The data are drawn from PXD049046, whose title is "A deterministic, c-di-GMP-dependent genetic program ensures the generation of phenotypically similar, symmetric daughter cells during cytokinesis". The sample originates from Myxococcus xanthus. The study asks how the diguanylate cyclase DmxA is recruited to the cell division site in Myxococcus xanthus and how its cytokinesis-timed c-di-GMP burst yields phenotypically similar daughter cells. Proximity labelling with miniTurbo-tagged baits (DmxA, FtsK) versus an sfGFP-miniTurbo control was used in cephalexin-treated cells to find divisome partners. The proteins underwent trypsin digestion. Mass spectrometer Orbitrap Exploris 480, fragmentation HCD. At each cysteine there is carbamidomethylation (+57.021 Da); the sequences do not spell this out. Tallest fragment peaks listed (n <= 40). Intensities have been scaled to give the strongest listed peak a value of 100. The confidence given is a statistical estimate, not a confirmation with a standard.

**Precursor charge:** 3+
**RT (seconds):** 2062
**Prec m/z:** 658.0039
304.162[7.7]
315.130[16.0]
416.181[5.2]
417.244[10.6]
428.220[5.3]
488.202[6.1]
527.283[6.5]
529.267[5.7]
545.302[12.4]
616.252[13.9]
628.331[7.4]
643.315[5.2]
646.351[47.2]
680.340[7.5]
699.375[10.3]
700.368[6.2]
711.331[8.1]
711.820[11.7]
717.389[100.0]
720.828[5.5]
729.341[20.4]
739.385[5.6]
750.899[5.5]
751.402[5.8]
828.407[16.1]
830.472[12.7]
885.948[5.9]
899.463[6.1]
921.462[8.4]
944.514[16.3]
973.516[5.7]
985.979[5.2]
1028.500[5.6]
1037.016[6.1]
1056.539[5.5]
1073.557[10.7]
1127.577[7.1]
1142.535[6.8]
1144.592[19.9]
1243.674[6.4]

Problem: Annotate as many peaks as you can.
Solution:
304.162	y2 +ER
417.244	y3 +L
545.302	y4 +Q
646.351	y5 +T
717.389	y6 +A
830.472	y7 +I
944.514	y8 +N
1073.557	y9 +E
1144.592	y10 +A
1243.674	y11 +V
488.202	b5
616.252	b6 +Q
729.341	b7 +L
828.407	b8 +V
1028.500	b10 +AE
1142.535	b11 +N
628.331	y5-H2O
699.375	y6-H2O
700.368	y6-NH3
1056.539	y9-NH3
1127.577	y10-NH3
711.331	b7-H2O
315.130	DAQ internal

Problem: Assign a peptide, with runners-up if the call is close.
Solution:
* AETDAQLVAENIATQLER (99%)

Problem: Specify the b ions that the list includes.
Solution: b5, b6, b7, b8, b10 and b11.

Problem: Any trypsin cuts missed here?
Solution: None.

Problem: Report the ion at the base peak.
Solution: Peak m/z 717.389 -> y6: the last 6 residues (ATQLER), charge 1+.